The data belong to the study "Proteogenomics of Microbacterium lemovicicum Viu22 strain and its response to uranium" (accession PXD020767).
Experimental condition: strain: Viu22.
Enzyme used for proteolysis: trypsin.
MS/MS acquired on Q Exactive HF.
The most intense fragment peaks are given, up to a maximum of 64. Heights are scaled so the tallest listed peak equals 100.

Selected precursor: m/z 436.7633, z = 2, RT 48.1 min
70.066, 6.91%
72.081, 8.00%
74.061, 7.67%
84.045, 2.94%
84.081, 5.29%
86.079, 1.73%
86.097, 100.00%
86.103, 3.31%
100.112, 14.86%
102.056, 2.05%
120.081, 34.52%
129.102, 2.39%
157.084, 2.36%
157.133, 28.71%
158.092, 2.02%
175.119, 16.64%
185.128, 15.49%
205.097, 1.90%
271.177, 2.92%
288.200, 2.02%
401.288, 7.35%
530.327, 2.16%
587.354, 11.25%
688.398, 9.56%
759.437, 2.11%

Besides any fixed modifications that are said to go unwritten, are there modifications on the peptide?
No, there is none to report.

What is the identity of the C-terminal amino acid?
Arginine (R).

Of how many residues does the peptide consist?
Residues: 8.

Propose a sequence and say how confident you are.
LATGELLR, probability 0.99

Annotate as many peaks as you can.
86.10 imm. L/I, 157.13 a2+, 175.12 y1+, 185.13 b2+, 587.35 y5+, 688.40 y6+, 74.06 imm. T, 401.29 y3+, 84.05 imm. E-H2O, 271.18 y2-NH3+, 530.33 y4+, 759.44 y7+, 102.06 imm. E, 158.09 y1-NH3+, 288.20 y2+

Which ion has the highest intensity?
At m/z 86.097: imm. L/I, corresponding to the immonium ion of leucine or isoleucine.